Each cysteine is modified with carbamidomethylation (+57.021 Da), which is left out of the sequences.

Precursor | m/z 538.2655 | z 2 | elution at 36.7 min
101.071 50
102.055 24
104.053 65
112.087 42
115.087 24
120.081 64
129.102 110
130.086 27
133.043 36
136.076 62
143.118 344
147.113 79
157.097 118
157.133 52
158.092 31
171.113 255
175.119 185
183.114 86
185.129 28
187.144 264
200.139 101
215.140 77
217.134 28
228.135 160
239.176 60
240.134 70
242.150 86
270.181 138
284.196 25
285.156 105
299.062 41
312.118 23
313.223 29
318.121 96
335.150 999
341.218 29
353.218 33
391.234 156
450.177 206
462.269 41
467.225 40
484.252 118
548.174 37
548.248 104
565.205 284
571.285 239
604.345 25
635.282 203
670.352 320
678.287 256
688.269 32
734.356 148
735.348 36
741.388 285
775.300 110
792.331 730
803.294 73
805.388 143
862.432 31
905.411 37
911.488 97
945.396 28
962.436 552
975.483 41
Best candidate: IGINIDDCR
Estimated probability: 0.99
Chemical formula: C43H74N14O16S
Theoretical neutral mass: 1074.5128 Da
Mass error: +3.4 ppm
Bonds covered: 8 of 8
From protein: Pyrrolidone-carboxylate peptidase (pcp, S5ZJT1)
Precursor neutral mass: 1074.516 Da
Residues the ladder does not order: none
Matched peaks:
101.071 50 ?
102.055 24 ?
104.053 65 ?
112.087 42 immonium R-NH3
115.087 24 ?
120.081 64 ?
129.102 110 ?
130.086 27 ?
133.043 36 immonium C(cam)
136.076 62 ?
143.118 344 a(2)
147.113 79 ?
157.097 118 ?
157.133 52 ?
158.092 31 y(1)-NH3
171.113 255 b(2)
175.119 185 y(1)
183.114 86 ?
185.129 28 ?
187.144 264 ?
200.139 101 int(IN-CO)
215.140 77 ?
217.134 28 ?
228.135 160 int(IN)
239.176 60 ?
240.134 70 ?
242.150 86 ?
270.181 138 ?
284.196 25 b(3)
285.156 105 int(GIN)
299.062 41 ?
312.118 23 ?
313.223 29 ?
318.121 96 y(2)-NH3
335.150 999 y(2)
341.218 29 int(INI)
353.218 33 ?
391.234 156 ?
450.177 206 y(3)
462.269 41 ?
467.225 40 ?
484.252 118 ?
548.174 37 y(4)-NH3
548.248 104 ?
565.205 284 y(4)
571.285 239 ?
604.345 25 ?
635.282 203 ?
670.352 320 ?
678.287 256 y(5)
688.269 32 ?
734.356 148 ?
735.348 36 ?
741.388 285 ?
775.300 110 y(6)-NH3
792.331 730 y(6)
803.294 73 ?
805.388 143 ?
862.432 31 ?
905.411 37 y(7)
911.488 97 ?
945.396 28 ?
962.436 552 y(8)
975.483 41 ?
Likely co-fragmented peptide: TLEEAAAPFK [z=2] - y(1) = 147.113 | b(2) = 215.140 | y(3) = 391.234 | y(4) = 462.269 | y(6) = 604.345 | y(8) = 862.432

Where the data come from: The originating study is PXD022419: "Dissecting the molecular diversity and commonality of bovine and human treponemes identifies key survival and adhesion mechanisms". The protease here was trypsin. Note that the instrument was Q Exactive.